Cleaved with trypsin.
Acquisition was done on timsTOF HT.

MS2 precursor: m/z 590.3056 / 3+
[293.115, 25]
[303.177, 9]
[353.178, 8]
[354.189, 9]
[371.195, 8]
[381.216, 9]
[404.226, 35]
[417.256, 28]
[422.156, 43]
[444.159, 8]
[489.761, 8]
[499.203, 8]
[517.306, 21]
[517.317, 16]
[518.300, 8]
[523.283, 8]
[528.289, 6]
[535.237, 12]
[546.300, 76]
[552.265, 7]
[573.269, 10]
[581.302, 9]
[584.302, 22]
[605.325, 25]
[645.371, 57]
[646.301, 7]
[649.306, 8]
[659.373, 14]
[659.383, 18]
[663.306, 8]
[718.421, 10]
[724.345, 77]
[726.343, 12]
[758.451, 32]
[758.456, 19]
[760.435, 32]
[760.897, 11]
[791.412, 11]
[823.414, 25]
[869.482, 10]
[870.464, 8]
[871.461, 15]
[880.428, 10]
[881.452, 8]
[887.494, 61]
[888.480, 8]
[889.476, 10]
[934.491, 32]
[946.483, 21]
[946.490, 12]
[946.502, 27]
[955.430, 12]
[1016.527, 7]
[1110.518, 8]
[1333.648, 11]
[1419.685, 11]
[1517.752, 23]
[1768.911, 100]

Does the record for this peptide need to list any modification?
No, there is none to report.

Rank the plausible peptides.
{"HLVMDAGVGETLEGGKR": 0.99}

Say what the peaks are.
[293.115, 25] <n/a>
[303.177, 9] <n/a>
[353.178, 8] <n/a>
[354.189, 9] <n/a>
[371.195, 8] <n/a>
[381.216, 9] <n/a>
[404.226, 35] <n/a>
[417.256, 28] <y4>
[422.156, 43] <n/a>
[444.159, 8] <n/a>
[489.761, 8] <n/a>
[499.203, 8] <n/a>
[517.306, 21] <n/a>
[517.317, 16] <n/a>
[518.300, 8] <n/a>
[523.283, 8] <y10^2>
[528.289, 6] <y5-18>
[535.237, 12] <n/a>
[546.300, 76] <y5>
[552.265, 7] <n/a>
[573.269, 10] <n/a>
[581.302, 9] <n/a>
[584.302, 22] <precursor-18^3>
[605.325, 25] <n/a>
[645.371, 57] <n/a>
[646.301, 7] <n/a>
[649.306, 8] <b6-18>
[659.373, 14] <n/a>
[659.383, 18] <y6>
[663.306, 8] <n/a>
[718.421, 10] <n/a>
[724.345, 77] <b7>
[726.343, 12] <n/a>
[758.451, 32] <n/a>
[758.456, 19] <n/a>
[760.435, 32] <y7>
[760.897, 11] <n/a>
[791.412, 11] <n/a>
[823.414, 25] <b8>
[869.482, 10] <n/a>
[870.464, 8] <n/a>
[871.461, 15] <y8-18>
[880.428, 10] <b9>
[881.452, 8] <n/a>
[887.494, 61] <n/a>
[888.480, 8] <n/a>
[889.476, 10] <y8>
[934.491, 32] <n/a>
[946.483, 21] <n/a>
[946.490, 12] <y9>
[946.502, 27] <n/a>
[955.430, 12] <n/a>
[1016.527, 7] <n/a>
[1110.518, 8] <b11>
[1333.648, 11] <n/a>
[1419.685, 11] <y14>
[1517.752, 23] <n/a>
[1768.911, 100] <n/a>
Probably mixed in: YEELQITAGR, charge 2, m/z 590.31; its peaks: b2 293.115; y3 303.177; y4 404.226; b3 422.156; y5 517.306; b4 535.237; y6 645.371; y7 758.451; y8 887.494